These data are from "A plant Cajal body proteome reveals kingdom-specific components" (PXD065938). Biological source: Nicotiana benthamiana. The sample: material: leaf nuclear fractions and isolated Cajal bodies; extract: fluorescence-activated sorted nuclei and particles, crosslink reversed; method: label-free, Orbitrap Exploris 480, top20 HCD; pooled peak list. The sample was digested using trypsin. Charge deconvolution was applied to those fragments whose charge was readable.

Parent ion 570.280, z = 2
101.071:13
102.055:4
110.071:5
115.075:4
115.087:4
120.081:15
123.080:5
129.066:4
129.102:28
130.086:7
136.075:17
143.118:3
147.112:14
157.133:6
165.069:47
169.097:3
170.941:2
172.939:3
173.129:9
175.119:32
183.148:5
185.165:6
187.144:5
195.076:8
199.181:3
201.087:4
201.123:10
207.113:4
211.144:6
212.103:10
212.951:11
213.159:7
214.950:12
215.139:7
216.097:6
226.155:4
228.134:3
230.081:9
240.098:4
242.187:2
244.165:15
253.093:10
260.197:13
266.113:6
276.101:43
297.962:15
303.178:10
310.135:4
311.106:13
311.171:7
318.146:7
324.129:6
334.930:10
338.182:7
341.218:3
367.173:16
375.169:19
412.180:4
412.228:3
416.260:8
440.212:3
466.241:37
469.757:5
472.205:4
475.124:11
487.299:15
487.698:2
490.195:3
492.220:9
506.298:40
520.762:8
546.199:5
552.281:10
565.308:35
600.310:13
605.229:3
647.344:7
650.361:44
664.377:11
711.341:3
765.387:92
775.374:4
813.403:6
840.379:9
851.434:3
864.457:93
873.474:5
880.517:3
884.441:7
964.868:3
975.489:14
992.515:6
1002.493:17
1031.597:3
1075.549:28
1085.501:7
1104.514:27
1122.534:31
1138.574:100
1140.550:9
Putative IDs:
1. M[Oxidation]QVDYALQR: 99%
Explained intensity: 33%
Bond coverage: 8 of 8
Residues whose order the peaks leave open: none
Peak labels: 101.071 (immonium Q), 136.075 (immonium Y), 175.119 (y1), 212.103 (b2-CH4SO), 276.101 (b2), 303.178 (y2), 311.171 (b3-CH4SO), 375.169 (b3), 416.260 (y3), 487.299 (y4), 490.195 (b4), 650.361 (y5), 765.387 (y6), 864.457 (y7), 975.489 (y8-NH3), 992.515 (y8)